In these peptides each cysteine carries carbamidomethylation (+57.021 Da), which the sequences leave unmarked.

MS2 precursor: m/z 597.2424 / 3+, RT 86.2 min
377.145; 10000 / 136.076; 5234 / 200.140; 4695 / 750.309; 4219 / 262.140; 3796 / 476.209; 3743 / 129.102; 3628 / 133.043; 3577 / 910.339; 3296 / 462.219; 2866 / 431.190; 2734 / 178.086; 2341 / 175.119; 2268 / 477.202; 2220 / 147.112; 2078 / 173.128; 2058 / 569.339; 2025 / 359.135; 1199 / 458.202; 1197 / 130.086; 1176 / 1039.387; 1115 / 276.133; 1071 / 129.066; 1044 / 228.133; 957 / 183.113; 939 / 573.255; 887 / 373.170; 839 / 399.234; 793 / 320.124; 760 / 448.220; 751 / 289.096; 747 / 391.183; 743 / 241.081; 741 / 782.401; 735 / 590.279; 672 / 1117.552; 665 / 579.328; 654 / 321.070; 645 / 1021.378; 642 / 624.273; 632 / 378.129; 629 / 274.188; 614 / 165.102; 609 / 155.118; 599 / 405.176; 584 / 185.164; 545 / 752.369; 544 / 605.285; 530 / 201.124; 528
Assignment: (ac)-YNGVFQECCQAEDK
Estimated probability: 0.90
Modifications: acetylation on the N-terminus | Mass error: -1.7 ppm | Share of listed intensity explained: 68% | Bond coverage: 11 of 13 | Protein match: Albumin (ALB, P02769) | Location: 184-197 | Taxon: Bos taurus | Measured neutral mass: 1788.705 Da
Fragment assignments:
  129.10 y1-H2O
  130.09 y1-NH3
  133.04 imm C(cam)
  136.08 imm Y
  147.11 y1
  178.09 a1
  262.14 y2
  276.13 internal FQ
  289.10 internal CQ
  320.12 b2
  321.07 internal CC
  359.14 b3-H2O
  373.17 y3-H2O
  377.15 b3
  391.18 y3
  405.18 internal FQE
  448.22 a4
  458.20 b4-H2O
  462.22 y4
  476.21 b4
  573.26 y5-NH3
  590.28 y5
  750.31 y6
  910.34 y7
  1021.38 y8-H2O
  1039.39 y8

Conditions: Taxon: Mus musculus. Whole brain lysate pretreated with GDP or GTPγS; anti-Gαo or control IgG crosslinked-bead IP; short SDS-PAGE gel plug, in-gel trypsin digestion; nanoACQUITY UPLC C18, Q Exactive Plus DDA HCD. Digest: trypsin. Fragmentation: HCD; instrument: Q Exactive Plus.